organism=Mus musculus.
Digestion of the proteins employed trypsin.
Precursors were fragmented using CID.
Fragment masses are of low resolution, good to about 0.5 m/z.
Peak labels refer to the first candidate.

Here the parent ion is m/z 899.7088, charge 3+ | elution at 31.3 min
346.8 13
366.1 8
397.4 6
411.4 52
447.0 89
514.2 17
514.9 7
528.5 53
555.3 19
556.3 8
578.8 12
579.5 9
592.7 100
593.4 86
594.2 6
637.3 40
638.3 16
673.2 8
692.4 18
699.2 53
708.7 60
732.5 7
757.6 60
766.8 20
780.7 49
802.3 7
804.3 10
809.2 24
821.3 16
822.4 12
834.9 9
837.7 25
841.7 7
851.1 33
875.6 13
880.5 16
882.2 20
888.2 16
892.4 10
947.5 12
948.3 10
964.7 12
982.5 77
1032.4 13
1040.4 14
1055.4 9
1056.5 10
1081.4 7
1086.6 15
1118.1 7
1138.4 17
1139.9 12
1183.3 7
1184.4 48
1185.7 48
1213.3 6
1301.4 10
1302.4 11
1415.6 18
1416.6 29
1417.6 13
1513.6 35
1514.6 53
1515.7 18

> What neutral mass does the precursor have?
2696.105 Da; that is (m/z − 1.00728) times 3.

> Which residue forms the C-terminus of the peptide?
That is arginine (R).

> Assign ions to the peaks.
* 346.8 = b3++
* 411.4 = b4++
* 447.0 = b5++
* 528.5 = b6++
* 555.3 = b2
* 556.3 = b2 M+1
* 592.7 = b7++
* 637.3 = y5
* 638.3 = y5 M+1
* 692.4 = b3
* 699.2 = b9++
* 708.7 = y12++
* 757.6 = y13++
* 780.7 = b10++
* 804.3 = y6
* 809.2 = b11++
* 837.7 = b12++
* 892.4 = b5
* 947.5 = b14++
* 1040.4 = y10-H3PO4
* 1055.4 = b6
* 1081.4 = y9
* 1138.4 = y10
* 1184.4 = b7
* 1213.3 = b19-H3PO4++
* 1301.4 = y11
* 1415.6 = y13-H3PO4
* 1416.6 = y12
* 1417.6 = y12 M+1
* 1513.6 = y13

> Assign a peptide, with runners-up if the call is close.
1. (tmtpro)-SYHEAYEPDYGGGYS(ph)PSYDR - 98%

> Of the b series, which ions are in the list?
b2, b3, b4, b5, b6, b7, b9, b10, b11, b12 and b14.

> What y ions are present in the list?
y5, y6, y9, y10, y11, y12 and y13.